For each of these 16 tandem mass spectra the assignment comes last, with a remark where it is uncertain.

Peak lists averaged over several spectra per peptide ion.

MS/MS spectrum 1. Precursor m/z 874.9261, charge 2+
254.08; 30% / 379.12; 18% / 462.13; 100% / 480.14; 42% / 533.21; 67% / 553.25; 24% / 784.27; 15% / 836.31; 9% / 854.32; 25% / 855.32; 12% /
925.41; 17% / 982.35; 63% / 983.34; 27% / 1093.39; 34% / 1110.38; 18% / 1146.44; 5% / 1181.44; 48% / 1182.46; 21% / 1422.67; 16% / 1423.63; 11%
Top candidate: QPIGTAAQGAADDKDYK, 90%
Order taken from the database: Q1-A6, A11-D13, K14-K17
Fragment assignments: 379.12 is b4-NH3 | 480.14 is b5-NH3 | 553.25 is y4 | 836.31 is y7-H2O | 854.32 is y7 | 855.32 is y7 isotope | 925.41 is y8 | 982.35 is y9 | 983.34 is y9 isotope | 1093.39 is y10-NH3 | 1110.38 is y10 | 1181.44 is y11 | 1182.46 is y11 isotope | 1422.67 is b15-NH3 | 1423.63 is b15-NH3 isotope

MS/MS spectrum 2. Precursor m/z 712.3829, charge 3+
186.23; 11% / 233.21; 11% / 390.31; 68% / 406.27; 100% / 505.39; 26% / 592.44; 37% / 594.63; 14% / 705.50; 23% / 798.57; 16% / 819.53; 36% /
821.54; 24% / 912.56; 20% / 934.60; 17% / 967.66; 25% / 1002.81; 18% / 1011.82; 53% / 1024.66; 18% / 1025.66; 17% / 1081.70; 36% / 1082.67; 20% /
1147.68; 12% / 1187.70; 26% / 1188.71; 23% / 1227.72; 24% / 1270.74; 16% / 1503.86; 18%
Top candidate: LEYLVSSRPTAVNLSDAATK, 90%
Order taken from the database: E2-Y3, L4-R8, P9-V12, N13-L14, A17-K20
Fragment assignments: 390.31 is y4 | 406.27 is b3 | 505.39 is y5 | 592.44 is y6 | 594.63 is y12(2+) | 705.50 is y7 or b6 | 819.53 is y8 | 1002.81 is y19-H2O(2+) | 1011.82 is y19(2+) | 1187.70 is y12 | 1188.71 is y12 isotope

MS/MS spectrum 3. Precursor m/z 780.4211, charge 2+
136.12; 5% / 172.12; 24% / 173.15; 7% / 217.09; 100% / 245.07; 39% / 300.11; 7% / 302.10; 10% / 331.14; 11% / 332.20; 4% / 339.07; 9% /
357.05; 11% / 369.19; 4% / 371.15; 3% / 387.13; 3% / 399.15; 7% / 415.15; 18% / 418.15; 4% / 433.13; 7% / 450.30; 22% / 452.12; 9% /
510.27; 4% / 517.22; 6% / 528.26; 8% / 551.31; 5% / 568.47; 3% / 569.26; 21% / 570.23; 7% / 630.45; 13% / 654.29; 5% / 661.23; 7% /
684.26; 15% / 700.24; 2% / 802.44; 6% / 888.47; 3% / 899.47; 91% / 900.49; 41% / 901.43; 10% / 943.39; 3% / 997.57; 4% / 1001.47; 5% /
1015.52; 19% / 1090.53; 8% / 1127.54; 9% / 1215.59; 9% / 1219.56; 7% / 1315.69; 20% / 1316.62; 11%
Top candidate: MITSLDPGDSIVIAK, 90%
Order taken from the database: M1-I2, T3-S4, L5-D6, G8-D9, S10-V12, I13-K15
Fragment assignments: 217.09 is a2 | 245.07 is b2 | 331.14 is y3 | 415.15 is b4-H2O | 433.13 is b4 | 450.30 is y9(2+) | 528.26 is b5-H2O | 630.45 is y6 | 661.23 is b6 | 802.44 is y8 | 899.47 is y9 | 900.49 is y9 isotope | 997.57 is y10-NH3 | 1127.54 is y11 | 1315.69 is y13 | 1316.62 is y13 isotope

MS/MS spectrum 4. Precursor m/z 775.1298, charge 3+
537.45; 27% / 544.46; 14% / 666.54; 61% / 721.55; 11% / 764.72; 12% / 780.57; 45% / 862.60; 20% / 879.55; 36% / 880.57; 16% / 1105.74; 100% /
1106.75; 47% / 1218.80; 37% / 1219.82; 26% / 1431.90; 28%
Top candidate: LLSGVTIAHGGVLPN(+0.98)INPVLLPK, 55% or LLSGVTIAHGGVLPNIN(+0.98)PVLLPK, 5% or something else, 40%
The doubt is over which residue is modified.
Fragment assignments under the best match: 544.46 is b12-H2O(2+) | 666.54 is y6 | 780.57 is y7 | 1105.74 is y10 or b12 | 1218.80 is y11 or b13 | 1431.90 is y14

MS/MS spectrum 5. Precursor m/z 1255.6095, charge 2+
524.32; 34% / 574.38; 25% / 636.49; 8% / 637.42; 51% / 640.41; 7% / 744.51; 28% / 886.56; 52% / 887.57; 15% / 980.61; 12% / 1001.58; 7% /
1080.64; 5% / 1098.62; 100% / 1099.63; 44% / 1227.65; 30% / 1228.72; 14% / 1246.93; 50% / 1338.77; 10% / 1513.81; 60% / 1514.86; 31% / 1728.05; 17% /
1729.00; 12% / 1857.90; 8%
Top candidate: QLGQNLEDVASQEPDAALGN(+0.98)GGLGR, 90%
Order taken from the database: Q1-E7, D8-V9, A10-Q12, L18-G19, N20-R25
Fragment assignments: 524.32 is b5-NH3 | 574.38 is y6 | 636.49 is b6-H2O | 637.42 is b6-NH3 | 744.51 is y8 | 886.56 is y10 | 887.57 is y10 isotope | 980.61 is b9-NH3 | 1001.58 is y11 | 1080.64 is y12-H2O | 1098.62 is y12 | 1099.63 is y12 isotope | 1227.65 is y13 | 1228.72 is y13 isotope | 1246.93 is prec-H2O(2+) | 1338.77 is y14-NH3 | 1513.81 is y16 | 1514.86 is y16 isotope | 1728.05 is y18 | 1729.00 is y18 isotope

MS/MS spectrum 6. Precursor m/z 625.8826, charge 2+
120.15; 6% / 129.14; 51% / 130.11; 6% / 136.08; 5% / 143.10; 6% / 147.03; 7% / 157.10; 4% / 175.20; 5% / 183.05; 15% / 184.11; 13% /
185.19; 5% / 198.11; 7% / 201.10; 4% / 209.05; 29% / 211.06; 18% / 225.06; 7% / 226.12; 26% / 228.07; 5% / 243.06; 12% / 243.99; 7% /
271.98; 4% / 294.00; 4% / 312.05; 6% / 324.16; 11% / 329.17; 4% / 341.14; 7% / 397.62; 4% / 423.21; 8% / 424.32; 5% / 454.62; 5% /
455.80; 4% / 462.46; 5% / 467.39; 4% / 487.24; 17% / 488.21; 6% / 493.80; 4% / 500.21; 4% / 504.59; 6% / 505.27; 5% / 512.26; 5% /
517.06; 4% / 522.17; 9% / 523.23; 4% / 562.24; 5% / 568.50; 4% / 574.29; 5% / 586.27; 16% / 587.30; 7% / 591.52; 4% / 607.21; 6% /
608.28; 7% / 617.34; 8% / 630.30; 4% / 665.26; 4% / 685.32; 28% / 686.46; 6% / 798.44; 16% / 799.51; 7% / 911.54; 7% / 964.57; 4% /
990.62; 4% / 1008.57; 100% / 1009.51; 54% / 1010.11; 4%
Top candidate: NKPIIVVGTPGR, 99%
Order taken from the database: N1-K2, G8-T9, P10-G11
Fragment assignments: 157.10 is y1-H2O | 175.20 is y1 | 225.06 is b2-H2O | 226.12 is b2-NH3 | 243.06 is b2 | 324.16 is b6-H2O(2+) | 329.17 is y3 | 487.24 is y5 | 488.21 is y5 isotope | 586.27 is y6 | 587.30 is y6 isotope | 685.32 is y7 | 686.46 is y7 isotope | 798.44 is y8 | 799.51 is y8 isotope | 911.54 is y9 | 990.62 is y10-H2O | 1008.57 is y10 | 1009.51 is y10 isotope

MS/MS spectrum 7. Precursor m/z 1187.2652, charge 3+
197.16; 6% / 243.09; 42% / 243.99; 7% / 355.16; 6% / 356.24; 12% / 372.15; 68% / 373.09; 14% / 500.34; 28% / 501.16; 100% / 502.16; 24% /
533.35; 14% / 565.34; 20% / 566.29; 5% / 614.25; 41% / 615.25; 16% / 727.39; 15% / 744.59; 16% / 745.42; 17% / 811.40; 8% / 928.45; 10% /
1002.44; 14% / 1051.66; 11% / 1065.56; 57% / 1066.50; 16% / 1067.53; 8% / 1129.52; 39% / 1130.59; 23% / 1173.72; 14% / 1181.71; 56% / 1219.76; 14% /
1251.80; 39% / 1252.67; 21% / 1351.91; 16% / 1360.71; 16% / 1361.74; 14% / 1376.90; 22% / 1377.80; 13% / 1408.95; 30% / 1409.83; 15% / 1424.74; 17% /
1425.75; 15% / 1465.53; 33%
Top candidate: QFIEILNSLGVEDVETVGKPFDPM(+15.99)LHEAIM(+15.99)R, 90%
Order taken from the database: Q1-I5, S8-L9, G10-V11, E12-D13, E15-D22, P23-R31
Fragment assignments: 372.15 is b3-NH3 | 373.09 is b3-NH3 isotope | 500.34 is b4-H2O | 501.16 is b4-NH3 | 502.16 is b4-NH3 isotope | 565.34 is y9(2+) | 614.25 is b5-NH3 | 615.25 is b5-NH3 isotope | 727.39 is b6-NH3 | 744.59 is b6 | 928.45 is b8-NH3 or y16-H2O(2+) | 1002.44 is y17(2+) | 1051.66 is y18(2+) | 1129.52 is y9 | 1130.59 is y9 isotope | 1173.72 is y20(2+) | 1181.71 is prec-H2O(3+) | 1251.80 is y22(2+) | 1351.91 is y24(2+) | 1408.95 is y25(2+) | 1465.53 is y26(2+)

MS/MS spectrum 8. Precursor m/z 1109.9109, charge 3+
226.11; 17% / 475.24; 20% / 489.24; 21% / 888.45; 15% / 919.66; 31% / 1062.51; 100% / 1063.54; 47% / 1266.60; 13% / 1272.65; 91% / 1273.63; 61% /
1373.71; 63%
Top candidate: QPVGPKPGFM(+15.99)VEGATLETVTPIPYDVVNDLK, 60% or something else, 40%
Fragment assignments: 226.11 is b2 | 489.24 is y4 | 919.66 is b18-H2O(2+) | 1062.51 is y9 | 1063.54 is y9 isotope | 1266.60 is b12-NH3 | 1272.65 is y11 | 1273.63 is y11 isotope | 1373.71 is y12

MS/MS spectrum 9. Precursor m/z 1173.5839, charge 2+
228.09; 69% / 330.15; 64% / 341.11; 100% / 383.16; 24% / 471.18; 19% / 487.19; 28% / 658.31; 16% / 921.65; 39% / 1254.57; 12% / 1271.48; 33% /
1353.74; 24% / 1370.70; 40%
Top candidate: NLIC(+57.02)TLQQATQVAEEAAAATATA, 60% or something else, 40%
Fragment assignments: 228.09 is b2 | 341.11 is b3 | 487.19 is y6-H2O | 1254.57 is b11-NH3 | 1271.48 is b11 | 1353.74 is b12-NH3 | 1370.70 is b12

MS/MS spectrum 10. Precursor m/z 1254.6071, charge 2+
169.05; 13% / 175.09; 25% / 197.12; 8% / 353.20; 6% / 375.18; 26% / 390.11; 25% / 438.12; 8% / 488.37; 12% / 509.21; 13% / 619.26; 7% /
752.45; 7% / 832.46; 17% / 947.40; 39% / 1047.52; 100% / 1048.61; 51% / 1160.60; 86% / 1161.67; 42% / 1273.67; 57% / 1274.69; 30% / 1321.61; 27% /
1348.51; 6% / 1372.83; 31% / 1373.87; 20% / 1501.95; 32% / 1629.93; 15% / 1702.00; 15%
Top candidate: M(+15.99)IC(+57.02)SGDQAQEVIITNDGATILSR, 90%
Order taken from the database: M1-A8, T14-N15, D16-T19, L21-S22
Fragment assignments: 175.09 is y1 | 375.18 is y3 | 488.37 is y4 | 832.46 is y8 | 1047.52 is y10 | 1048.61 is y10 isotope | 1160.60 is y11 | 1161.67 is y11 isotope | 1273.67 is y12 | 1274.69 is y12 isotope | 1348.51 is b12 | 1372.83 is y13 | 1373.87 is y13 isotope | 1501.95 is y14 | 1629.93 is y15

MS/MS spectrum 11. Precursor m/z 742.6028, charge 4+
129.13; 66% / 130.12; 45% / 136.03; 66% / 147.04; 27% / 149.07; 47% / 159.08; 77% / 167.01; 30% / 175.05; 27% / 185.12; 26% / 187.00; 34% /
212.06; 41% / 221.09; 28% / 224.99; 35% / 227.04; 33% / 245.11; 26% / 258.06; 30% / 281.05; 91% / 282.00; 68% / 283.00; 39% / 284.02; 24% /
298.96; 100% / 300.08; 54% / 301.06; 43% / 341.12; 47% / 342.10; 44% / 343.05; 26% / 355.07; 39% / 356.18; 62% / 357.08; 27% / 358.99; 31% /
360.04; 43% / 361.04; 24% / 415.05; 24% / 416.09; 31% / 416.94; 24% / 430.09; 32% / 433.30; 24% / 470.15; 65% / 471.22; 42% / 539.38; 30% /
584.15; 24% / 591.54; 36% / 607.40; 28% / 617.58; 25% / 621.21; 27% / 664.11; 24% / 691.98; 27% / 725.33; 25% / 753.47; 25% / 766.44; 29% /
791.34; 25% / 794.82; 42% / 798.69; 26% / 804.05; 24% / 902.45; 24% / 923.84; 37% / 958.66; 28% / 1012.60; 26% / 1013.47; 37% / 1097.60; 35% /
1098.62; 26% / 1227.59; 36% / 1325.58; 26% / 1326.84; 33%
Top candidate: NPEEIPWGEAGAEYVVESTGVFTDKDK, 85% or something else, 15%
Order taken from the database: N1-P2, I5-E9, A10-E13, Y14-V15, V16-E17, S18-V21, F22-D26
Fragment assignments: 129.13 is y1-H2O | 136.03 is Imm-Y | 147.04 is y1 | 159.08 is Imm-W | 212.06 is b2 | 245.11 is y2-NH3 | 341.12 is b3 | 470.15 is b4 | 753.47 is y6 | 794.82 is y14(2+) | 958.66 is y18(2+) | 1097.60 is y10 | 1098.62 is y10 isotope | 1325.58 is y12

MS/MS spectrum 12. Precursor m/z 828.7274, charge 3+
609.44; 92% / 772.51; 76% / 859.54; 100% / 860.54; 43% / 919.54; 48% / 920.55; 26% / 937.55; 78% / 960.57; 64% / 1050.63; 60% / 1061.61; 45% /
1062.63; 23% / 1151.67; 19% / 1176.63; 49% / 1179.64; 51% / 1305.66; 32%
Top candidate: NARPYSFTLEEDTTSYGTYIR, 90%
Order taken from the database: N1-T8, G17-R21
Fragment assignments: 609.44 is y5 | 772.51 is y6 | 859.54 is y7 | 860.54 is y7 isotope | 919.54 is b8-H2O | 937.55 is b8 | 960.57 is y8 | 1050.63 is b9 | 1061.61 is y9 | 1062.63 is y9 isotope | 1151.67 is a10 | 1176.63 is y10 | 1179.64 is b10 | 1305.66 is y11

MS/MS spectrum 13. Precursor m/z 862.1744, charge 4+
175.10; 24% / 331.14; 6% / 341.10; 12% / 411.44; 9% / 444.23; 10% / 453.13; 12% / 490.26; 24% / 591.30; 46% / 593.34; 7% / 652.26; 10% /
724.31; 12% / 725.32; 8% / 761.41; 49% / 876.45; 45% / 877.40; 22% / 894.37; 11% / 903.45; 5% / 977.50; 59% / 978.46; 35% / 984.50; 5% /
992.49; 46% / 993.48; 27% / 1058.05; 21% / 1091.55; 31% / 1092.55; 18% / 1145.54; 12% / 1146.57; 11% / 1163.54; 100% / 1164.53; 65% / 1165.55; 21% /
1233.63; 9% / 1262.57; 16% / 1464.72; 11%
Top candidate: LGVPPEEAGAAVAAESSTGTWTTVWTDGLTSLDR, 90%
Order taken from the database: L1-E6, E7-A11, E15-W21, G28-L29, S31-D33
Fragment assignments: 175.10 is y1 | 490.26 is y4 | 591.30 is y5 | 593.34 is b6 | 761.41 is y7 | 876.45 is y8 | 877.40 is y8 isotope | 903.45 is b10-H2O | 977.50 is y9 | 978.46 is y9 isotope | 992.49 is b11 | 993.48 is b11 isotope | 1091.55 is b12 | 1145.54 is y10-H2O | 1163.54 is y10 | 1164.53 is y10 isotope | 1233.63 is b14 | 1262.57 is y11 | 1464.72 is y13

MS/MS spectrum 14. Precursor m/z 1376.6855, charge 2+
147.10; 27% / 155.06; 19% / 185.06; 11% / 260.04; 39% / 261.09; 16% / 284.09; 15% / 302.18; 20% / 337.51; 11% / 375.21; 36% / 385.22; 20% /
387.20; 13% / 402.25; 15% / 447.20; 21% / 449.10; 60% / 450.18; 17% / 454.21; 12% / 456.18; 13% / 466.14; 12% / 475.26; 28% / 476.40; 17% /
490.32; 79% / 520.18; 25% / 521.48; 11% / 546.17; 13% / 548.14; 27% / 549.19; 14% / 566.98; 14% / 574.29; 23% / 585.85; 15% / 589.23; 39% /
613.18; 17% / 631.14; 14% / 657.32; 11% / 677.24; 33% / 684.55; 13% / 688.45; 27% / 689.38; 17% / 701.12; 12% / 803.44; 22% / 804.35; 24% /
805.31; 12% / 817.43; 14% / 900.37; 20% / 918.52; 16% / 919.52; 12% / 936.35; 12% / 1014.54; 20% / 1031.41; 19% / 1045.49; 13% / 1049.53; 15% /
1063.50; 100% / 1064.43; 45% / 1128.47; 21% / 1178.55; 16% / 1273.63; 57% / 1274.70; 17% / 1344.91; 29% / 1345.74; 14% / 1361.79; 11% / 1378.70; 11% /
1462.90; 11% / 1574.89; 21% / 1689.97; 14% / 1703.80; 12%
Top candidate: PGFM(+15.99)VEGTTIETVTPIPYDVVN(+0.98)DLK, 99%
Order taken from the database: P1-G2, G7-T9, T12-V13, P15-I16, P17-Y18
Fragment assignments: 147.10 is y1 | 155.06 is b2 | 260.04 is y2 | 284.09 is b3-H2O | 302.18 is b3 | 375.21 is y3 | 449.10 is b4 | 450.18 is b4 isotope | 490.32 is y4 | 520.18 is a5 | 548.14 is b5 | 589.23 is y5 | 677.24 is b6 | 688.45 is y6 | 803.44 is y7 | 817.43 is b8-H2O | 918.52 is b9-H2O | 919.52 is b9-H2O isotope | 936.35 is b9 | 1031.41 is b10-H2O | 1045.49 is y9-H2O | 1049.53 is b10 | 1063.50 is y9 | 1064.43 is y9 isotope | 1178.55 is b11 | 1273.63 is y11 | 1274.70 is y11 isotope | 1378.70 is b13 | 1574.89 is y14 | 1689.97 is b16 | 1703.80 is y15

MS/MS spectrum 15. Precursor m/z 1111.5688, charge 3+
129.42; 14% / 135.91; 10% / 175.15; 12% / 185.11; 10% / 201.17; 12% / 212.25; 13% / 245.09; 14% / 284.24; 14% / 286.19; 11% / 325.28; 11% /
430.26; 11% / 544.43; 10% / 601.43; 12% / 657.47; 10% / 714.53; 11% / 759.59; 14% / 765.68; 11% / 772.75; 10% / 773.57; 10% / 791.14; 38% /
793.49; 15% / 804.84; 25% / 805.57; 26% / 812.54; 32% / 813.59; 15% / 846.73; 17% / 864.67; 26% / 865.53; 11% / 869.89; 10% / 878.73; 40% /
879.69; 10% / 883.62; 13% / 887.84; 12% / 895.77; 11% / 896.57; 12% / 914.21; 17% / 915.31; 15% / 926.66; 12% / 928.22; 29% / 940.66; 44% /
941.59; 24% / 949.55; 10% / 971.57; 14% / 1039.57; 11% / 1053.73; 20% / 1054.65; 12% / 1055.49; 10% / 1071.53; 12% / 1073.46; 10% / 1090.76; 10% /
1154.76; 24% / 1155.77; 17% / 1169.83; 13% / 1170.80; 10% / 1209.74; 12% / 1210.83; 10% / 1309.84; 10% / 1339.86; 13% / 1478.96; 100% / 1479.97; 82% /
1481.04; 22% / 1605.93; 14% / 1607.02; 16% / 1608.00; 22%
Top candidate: LGADWLHMDIM(+15.99)DGHFVPNLTIGAPVIQSLR, 50% or LGADWLHM(+15.99)DIMDGHFVPNLTIGAPVIQSLR, 35%
The doubt is over which residue is modified.
Fragment assignments under the best match: 175.15 is y1 | 765.68 is y21(3+) | 793.49 is b7 | 804.84 is b14(2+) | 812.54 is y7 | 813.59 is y7 isotope | 878.73 is b15(2+) | 883.62 is y8 | 896.57 is a8 | 928.22 is b16(2+) | 940.66 is y9 | 941.59 is y9 isotope | 1039.57 is b9 | 1053.73 is y10 | 1054.65 is y10 isotope | 1154.76 is y11 | 1155.77 is y11 isotope | 1309.84 is b24(2+) | 1478.96 is y14

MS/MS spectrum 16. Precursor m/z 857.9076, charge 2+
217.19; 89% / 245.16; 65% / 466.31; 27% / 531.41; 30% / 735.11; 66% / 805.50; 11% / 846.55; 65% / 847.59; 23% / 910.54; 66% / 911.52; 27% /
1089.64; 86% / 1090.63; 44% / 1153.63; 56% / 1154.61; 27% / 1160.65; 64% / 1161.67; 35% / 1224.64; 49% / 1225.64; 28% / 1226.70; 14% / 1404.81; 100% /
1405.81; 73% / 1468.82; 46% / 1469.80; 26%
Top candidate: M(+15.99)VPFAGWSM(+15.99)PIQYR, 90%
Order taken from the database: M1-V2, P3-F4, G6-W7, S8-I11, Q12-R14
Fragment assignments: 466.31 is y3 | 735.11 is y12(2+) | 805.50 is b7 or y6-H2O | 910.54 is y7 | 911.52 is y7 isotope | 1153.63 is y9 | 1154.61 is y9 isotope | 1224.64 is y10 | 1225.64 is y10 isotope | 1468.82 is y12 | 1469.80 is y12 isotope

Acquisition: The origin of the sample is Zea mays. Fragmentation: HCD. Fragment m/z values are accurate only to about 0.5.